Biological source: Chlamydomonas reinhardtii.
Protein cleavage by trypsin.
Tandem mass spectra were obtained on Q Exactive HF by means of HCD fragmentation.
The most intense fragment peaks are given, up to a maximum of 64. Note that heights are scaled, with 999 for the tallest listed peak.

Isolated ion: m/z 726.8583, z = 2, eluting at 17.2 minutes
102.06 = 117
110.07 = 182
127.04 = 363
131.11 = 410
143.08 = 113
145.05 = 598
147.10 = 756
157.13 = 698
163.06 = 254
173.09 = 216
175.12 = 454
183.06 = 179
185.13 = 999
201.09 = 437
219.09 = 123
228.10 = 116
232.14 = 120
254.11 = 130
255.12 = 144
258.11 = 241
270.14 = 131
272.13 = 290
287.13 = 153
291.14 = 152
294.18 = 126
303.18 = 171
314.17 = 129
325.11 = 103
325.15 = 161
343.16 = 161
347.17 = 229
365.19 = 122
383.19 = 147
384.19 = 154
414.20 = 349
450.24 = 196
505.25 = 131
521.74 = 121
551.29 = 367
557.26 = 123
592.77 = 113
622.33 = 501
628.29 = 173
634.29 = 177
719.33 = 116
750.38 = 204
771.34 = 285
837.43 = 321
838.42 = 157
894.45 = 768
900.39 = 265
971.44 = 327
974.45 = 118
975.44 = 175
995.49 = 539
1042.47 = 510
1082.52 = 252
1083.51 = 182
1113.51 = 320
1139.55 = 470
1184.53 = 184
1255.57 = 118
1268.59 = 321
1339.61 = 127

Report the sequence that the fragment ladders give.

For the precursor at m/z 726.8583 in charge state 2+, the neutral mass is 1451.702 Da.

Beginning at water plus a proton (19.018), read the y ions from the C-terminus:
y1 175.12: +156.10 = R
y2 303.18: +128.06 = Q
y3 450.24: +147.06 = F
y4 551.29: +101.05 = T
y5 622.33: +71.04 = A
y 894.45: +272.12 = residues not identified by this step
y 995.49: +101.04 = T
y 1082.52: +87.03 = S
y 1139.55: +57.03 = G
y 1268.59: +129.04 = E
y 1339.61: +71.02 = A
Subtract the last y ion from the whole peptide (MH+): 113.10 = L/I

Starting from a proton (1.007), the b series reads from the N-terminus:
b2 185.13: +184.12 = a gap that could be A + L/I
b3 314.17: +129.04 = E

That gives LAEGST[272.12 Da]ATFQR; these steps do not settle the rest. I and L are not distinguished.

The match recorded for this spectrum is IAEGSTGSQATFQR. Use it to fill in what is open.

GSQ weighs 272.112, for the gap of 272.12.
Total: 1451.700 Da calculated, 1451.702 Da from the precursor.

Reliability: 99%
Annotated peaks: imm. E at 102.06, a(2) at 157.13, y(1) at 175.12, b(2) at 185.13, int AEG at 258.11, int SQA at 287.13, y(2) at 303.18, b(3) at 314.17, y(3) at 450.24, y(4) at 551.29, y(5) at 622.33, y(8) at 894.45, y(9) at 995.49, y(10) at 1082.52, y(11) at 1139.55, y(12) at 1268.59, y(13) at 1339.61